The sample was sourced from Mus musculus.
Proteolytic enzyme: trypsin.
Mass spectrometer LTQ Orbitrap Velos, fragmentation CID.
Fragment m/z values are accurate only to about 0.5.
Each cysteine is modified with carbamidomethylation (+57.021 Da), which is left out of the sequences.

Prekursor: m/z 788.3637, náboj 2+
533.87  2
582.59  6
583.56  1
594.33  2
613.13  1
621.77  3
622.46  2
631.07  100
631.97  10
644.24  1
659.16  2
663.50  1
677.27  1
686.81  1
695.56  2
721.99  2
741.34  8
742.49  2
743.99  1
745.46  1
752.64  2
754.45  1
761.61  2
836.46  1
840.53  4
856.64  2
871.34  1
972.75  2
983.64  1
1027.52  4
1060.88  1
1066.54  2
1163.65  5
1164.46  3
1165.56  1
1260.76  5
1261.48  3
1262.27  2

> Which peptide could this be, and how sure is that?
GEEPPPEVFSTGDSK
P(correct): 99%

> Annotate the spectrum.
533.87 (y10(2+)), 582.59 (y11(2+)), 631.07 (y12(2+)), 695.56 (y13(2+)), 741.34 (y7), 742.49 (y7 isotope), 840.53 (y8), 1163.65 (y11), 1164.46 (y11 isotope), 1260.76 (y12)